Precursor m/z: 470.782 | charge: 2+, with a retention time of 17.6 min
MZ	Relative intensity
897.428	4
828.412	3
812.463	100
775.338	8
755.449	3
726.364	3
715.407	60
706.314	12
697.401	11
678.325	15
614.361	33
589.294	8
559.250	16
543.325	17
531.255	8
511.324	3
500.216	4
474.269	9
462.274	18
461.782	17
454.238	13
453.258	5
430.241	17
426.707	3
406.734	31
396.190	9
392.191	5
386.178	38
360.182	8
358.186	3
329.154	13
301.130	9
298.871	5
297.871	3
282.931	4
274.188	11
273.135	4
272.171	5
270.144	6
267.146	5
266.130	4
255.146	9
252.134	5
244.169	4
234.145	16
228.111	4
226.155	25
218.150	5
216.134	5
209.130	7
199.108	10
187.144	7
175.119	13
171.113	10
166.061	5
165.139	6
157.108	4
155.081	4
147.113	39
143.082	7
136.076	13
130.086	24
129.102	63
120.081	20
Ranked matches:
* KPTALSAPR (confidence 0.99)
Molecular formula: C41H73N13O12
Calculated mass: 939.5502 Da
Backbone bonds with an ion: 7 of 8
Species: Homo sapiens
Neutral mass: 939.549 Da
Annotated peaks:
* 157.108 = y1-H2O
* 171.113 = PT-CO internal
* 175.119 = y1
* 199.108 = PT internal
* 209.130 = b2-NH3
* 226.155 = b2
* 252.134 = PTA-H2O internal
* 255.146 = y2-NH3
* 270.144 = PTA internal
* 272.171 = y2
* 406.734 = y8++
* 430.241 = y4
* 461.782 = precursor-H2O++
* 462.274 = precursor-NH3++
* 511.324 = b5
* 543.325 = y5
* 614.361 = y6
* 697.401 = y7-H2O
* 715.407 = y7
* 812.463 = y8

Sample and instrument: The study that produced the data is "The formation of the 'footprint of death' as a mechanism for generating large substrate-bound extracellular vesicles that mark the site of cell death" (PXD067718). This sample is of Homo sapiens origin. Sample details: strain: A431; treatment: BH3-mimetic cocktail (ABT-737 plus S63845); dose: 2.5 µM ABT-737, 0.5 µM S63845. Protein cleavage by trypsin. Mass spectrometer: Orbitrap Eclipse. Fragmentation method: HCD.